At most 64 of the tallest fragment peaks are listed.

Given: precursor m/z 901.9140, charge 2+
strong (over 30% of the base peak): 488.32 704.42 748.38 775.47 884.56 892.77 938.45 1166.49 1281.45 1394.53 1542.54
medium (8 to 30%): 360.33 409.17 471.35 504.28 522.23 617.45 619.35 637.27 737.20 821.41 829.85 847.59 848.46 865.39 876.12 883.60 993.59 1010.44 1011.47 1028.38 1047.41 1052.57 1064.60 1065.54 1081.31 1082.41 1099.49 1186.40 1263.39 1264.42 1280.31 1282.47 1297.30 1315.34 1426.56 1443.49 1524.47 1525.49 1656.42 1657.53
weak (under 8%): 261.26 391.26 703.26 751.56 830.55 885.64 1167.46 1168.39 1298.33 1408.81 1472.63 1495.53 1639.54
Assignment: SGYTLDNNYASEQVNK
How sure: 99%
PTMs: none
Elemental formula: C76H115N21O30
Calculated mass: 1801.8119 Da
Mass error: +0.9 ppm
Matched intensity: 76%
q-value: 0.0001
Precursor neutral mass: 1801.813 Da
Peak labels: 261.26 -> y2 | 360.33 -> y3 | 391.26 -> b4-H2O | 409.17 -> b4 | 471.35 -> y4-NH3 | 488.32 -> y4 | 504.28 -> b5-H2O | 522.23 -> b5 | 617.45 -> y5 | 619.35 -> b6-H2O | 637.27 -> b6 | 704.42 -> y6 | 748.38 -> y13++ | 751.56 -> b7 | 775.47 -> y7 | 829.85 -> y14++ | 848.46 -> b8-NH3 | 865.39 -> b8 | 892.77 -> p-H2O++ | 938.45 -> y8 | 1010.44 -> b9-H2O | 1011.47 -> b9-NH3 | 1028.38 -> b9 | 1052.57 -> y9 | 1081.31 -> b10-H2O | 1082.41 -> b10-NH3 | 1099.49 -> b10 | 1166.49 -> y10 | 1167.46 -> y10 isotope | 1168.39 -> b11-H2O | 1186.40 -> b11 | 1281.45 -> y11 | 1282.47 -> y11 isotope | 1315.34 -> b12 | 1394.53 -> y12 | 1426.56 -> b13-NH3 | 1443.49 -> b13 | 1495.53 -> y13 | 1525.49 -> b14-NH3 | 1542.54 -> b14 | 1639.54 -> b15-NH3

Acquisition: Species in the dataset: Bathymodiolus thermophilus and Bathymodiolus azoricus. Conditions of this sample: material: gill tissue. Proteolytic enzyme: trypsin. Fragment tolerance: 0.5 m/z.